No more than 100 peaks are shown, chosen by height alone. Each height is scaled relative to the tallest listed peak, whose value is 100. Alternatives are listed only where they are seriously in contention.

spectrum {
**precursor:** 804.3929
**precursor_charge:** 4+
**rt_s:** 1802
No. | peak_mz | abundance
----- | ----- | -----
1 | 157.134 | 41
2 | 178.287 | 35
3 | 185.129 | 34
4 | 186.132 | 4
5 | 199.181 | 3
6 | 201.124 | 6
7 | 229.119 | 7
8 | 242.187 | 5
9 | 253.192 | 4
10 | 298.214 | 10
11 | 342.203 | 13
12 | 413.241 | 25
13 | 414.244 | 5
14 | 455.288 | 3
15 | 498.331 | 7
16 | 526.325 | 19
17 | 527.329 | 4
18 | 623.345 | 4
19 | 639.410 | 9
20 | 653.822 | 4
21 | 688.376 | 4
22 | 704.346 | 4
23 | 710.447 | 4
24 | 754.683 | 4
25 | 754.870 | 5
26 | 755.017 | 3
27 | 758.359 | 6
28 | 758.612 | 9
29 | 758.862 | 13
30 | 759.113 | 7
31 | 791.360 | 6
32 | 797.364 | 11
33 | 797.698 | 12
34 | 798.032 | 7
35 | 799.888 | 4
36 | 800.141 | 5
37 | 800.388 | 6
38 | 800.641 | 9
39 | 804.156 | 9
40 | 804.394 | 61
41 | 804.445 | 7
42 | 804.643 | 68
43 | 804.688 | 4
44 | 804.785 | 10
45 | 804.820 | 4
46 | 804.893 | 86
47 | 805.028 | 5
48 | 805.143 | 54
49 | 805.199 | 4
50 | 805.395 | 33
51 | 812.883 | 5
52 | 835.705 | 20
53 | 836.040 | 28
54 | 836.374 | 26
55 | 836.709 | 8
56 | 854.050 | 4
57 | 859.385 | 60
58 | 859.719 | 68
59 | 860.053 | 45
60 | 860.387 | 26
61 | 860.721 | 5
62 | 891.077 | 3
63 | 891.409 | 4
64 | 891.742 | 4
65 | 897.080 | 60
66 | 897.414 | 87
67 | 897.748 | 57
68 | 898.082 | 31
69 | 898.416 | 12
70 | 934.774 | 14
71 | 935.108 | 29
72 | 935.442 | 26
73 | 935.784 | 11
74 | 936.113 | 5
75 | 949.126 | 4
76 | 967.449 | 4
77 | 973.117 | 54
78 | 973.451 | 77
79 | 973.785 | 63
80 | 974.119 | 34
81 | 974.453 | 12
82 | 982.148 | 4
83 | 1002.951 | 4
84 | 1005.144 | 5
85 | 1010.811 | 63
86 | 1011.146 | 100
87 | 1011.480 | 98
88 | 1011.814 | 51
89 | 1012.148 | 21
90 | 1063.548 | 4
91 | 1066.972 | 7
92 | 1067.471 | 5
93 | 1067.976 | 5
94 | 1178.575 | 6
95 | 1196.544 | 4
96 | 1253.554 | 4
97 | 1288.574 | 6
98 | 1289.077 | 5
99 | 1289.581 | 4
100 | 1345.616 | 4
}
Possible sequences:
- ALLDILADEKEN[Ammonia-loss]GPEDTTQDDDMKQSIVK (prob. 0.70)
Interpreted peaks:
157.13 → a2
185.13 → b2
186.13 → b2 13C
201.12 → internal SI
229.12 → internal LD
298.21 → b3
342.20 → internal LLD
413.24 → b4
414.24 → b4 13C
455.29 → internal LLDI
498.33 → a5
526.33 → b5
527.33 → b5 13C
639.41 → b6
653.82 → y11++
704.35 → y12++
710.45 → b7
754.87 → y13++
758.36 → y27++++
758.61 → y27++++ 13C
758.86 → y27++++ 13C2
759.11 → y27++++ 13C3
797.36 → y21+++
797.70 → y21+++ 13C
798.03 → y21+++ 13C2
799.89 → precursor-H2O++++
800.14 → precursor-NH3++++
800.39 → precursor-NH3++++ 13C
800.64 → precursor-NH3++++ 13C2
804.39 → precursor++++
804.64 → precursor++++ 13C
835.71 → y22+++
836.04 → y22+++ 13C
836.37 → y22+++ 13C2
836.71 → y22+++ 13C3
859.39 → y23+++
859.72 → y23+++ 13C
860.05 → y23+++ 13C2
860.39 → y23+++ 13C3
897.08 → y24+++
897.41 → y24+++ 13C
897.75 → y24+++ 13C2
898.08 → y24+++ 13C3
934.77 → y25+++
935.11 → y25+++ 13C
935.44 → y25+++ 13C2
935.78 → y25+++ 13C3
973.12 → y26+++
973.45 → y26+++ 13C
973.79 → y26+++ 13C2
974.12 → y26+++ 13C3
1010.81 → y27+++
1011.15 → y27+++ 13C
1011.48 → y27+++ 13C2
1011.81 → y27+++ 13C3
1063.55 → y9
1066.97 → y19++
1067.47 → y19++ 13C
1067.98 → y19++ 13C2
1178.58 → y10
1288.57 → y23++
1289.08 → y23++ 13C
1289.58 → y23++ 13C2

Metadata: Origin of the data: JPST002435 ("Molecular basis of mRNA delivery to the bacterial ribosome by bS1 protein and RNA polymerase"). In terms of species, the sample is from Escherichia coli. The study examines how the 30S ribosomal subunit is recruited to mRNAs by ribosomal protein bS1 and RNA polymerase, combining cryo-EM, single-molecule fluorescence and whole-cell cross-linking mass spectrometry. These runs are peptide size-exclusion fractions of one cross-linked E. coli sample enriched by RNA polymerase (RpoB) pull-down, each injected once or twice. Sample details: fraction: peptide SEC fraction 6. Peptides were produced with trypsin as the protease. The fragmentation method was HCD, and the measurements were made on Orbitrap Fusion Lumos.